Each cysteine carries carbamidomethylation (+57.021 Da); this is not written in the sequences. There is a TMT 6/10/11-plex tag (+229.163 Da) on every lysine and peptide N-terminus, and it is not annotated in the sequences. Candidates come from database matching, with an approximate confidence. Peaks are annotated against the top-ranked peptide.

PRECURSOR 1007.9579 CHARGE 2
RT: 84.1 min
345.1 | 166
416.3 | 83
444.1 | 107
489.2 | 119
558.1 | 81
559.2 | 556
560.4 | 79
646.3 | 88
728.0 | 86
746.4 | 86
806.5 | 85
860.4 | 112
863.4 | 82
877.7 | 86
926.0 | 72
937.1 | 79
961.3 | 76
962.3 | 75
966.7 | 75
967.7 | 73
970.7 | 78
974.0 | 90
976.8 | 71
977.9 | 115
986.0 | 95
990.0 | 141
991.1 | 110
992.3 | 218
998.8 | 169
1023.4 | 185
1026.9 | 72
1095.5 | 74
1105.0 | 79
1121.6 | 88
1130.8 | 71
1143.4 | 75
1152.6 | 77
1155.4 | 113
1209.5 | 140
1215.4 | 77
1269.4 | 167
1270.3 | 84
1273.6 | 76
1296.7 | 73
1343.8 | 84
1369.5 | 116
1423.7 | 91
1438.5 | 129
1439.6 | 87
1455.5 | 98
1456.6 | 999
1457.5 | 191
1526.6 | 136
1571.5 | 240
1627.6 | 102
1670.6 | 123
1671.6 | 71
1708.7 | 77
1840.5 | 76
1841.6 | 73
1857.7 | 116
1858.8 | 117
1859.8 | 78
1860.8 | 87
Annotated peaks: 489.2 (y5), 746.4 (y7), 860.4 (y8), 1023.4 (y9), 1152.6 (y10), 1209.5 (y11), 1369.5 (y12), 1456.6 (y13), 1571.5 (y14), 1670.6 (y15), 345.1 (b1), 444.1 (b2), 559.2 (b3), 646.3 (b4), 806.5 (b5), 863.4 (b6), 992.3 (b7), 1155.4 (b8), 1269.4 (b9), 1455.5 (b10), 1526.6 (b11), 1627.6 (b12), 1708.7 (b13-H2O), 416.3 (a2), 1438.5 (b10-NH3 or y13-H2O), 998.8 (p-H2O^2), 1270.3 (b9+i), 1457.5 (y13+i), 1671.6 (y15+i)
Interpretation: DVDSCGEYNWATVGGR
Assignment confidence: firm
Error: -2.0 ppm | Intensity explained: 62% | Cleavages seen: 12 of 15 | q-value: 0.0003 | Protein: Lymphocyte antigen 75 (LY75, O60449) | Location: 562-577 | Observed mass: 2013.901 Da

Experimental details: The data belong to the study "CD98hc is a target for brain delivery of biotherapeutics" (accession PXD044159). Source organism: Homo sapiens. Digest: trypsin. Acquisition: CID on Orbitrap Fusion. Low-resolution MS/MS; allow 0.5 m/z on fragment masses.